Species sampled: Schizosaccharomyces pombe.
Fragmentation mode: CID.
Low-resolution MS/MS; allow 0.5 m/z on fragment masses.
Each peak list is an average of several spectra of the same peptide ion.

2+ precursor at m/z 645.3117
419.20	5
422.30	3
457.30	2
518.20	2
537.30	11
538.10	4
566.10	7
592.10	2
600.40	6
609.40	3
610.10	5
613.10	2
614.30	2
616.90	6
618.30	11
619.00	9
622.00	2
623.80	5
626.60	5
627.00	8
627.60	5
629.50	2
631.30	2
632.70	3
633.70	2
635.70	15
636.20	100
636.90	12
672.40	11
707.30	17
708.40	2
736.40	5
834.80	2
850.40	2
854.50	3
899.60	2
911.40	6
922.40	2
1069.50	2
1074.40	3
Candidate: QSYGFAVDAFGK (high, 99%)
Mods: none
Backbone bonds with an ion: 5 of 11
Order not fixed by the main ion series: Q1-S2, Y3-G4, A6-V7, A9-K12
Annotation:
m/z 422.30: y4
m/z 537.30: y5 +D
m/z 707.30: y7 +AV
m/z 854.50: y8 +F
m/z 1074.40: y10 +YG
m/z 618.30: y6-H2O
m/z 419.20: b4-NH3
m/z 566.10: b5-NH3
m/z 736.40: b7-NH3
m/z 708.40: y7 M+1